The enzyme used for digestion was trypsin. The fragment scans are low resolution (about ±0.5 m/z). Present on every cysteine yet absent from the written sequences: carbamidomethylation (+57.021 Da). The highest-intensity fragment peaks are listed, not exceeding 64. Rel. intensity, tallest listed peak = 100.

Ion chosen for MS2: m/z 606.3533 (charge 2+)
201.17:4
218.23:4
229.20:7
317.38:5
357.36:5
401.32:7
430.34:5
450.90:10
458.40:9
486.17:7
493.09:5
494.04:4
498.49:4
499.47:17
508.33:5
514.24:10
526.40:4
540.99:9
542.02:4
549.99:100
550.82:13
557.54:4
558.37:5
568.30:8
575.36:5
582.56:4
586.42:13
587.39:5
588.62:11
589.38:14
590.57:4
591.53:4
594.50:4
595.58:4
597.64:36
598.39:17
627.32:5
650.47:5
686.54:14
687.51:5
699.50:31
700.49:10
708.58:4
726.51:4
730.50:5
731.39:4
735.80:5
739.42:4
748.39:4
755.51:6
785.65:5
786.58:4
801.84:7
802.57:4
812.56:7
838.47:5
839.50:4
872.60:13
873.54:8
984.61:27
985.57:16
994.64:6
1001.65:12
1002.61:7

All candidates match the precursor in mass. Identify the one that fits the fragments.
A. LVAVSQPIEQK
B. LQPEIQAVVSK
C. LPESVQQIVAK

Candidate C, LPESVQQIVAK. b and y ions with a match: 2 for A, 3 for B and 11 for C.

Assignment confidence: near certain
Peak identities:
218.23 y2 +AK
317.38 y3 +V
430.34 y4 +I
558.37 y5 +Q
686.54 y6 +Q
785.65 y7 +V
872.60 y8 +S
1001.65 y9 +E
549.99 y10++ +P
526.40 b5
994.64 b9
201.17 y2-NH3
984.61 y9-NH3
540.99 y10-H2O++
508.33 b5-H2O
597.64 prec-H2O++
687.51 y6 13C
873.54 y8 13C
985.57 y9-NH3 13C
1002.61 y9 13C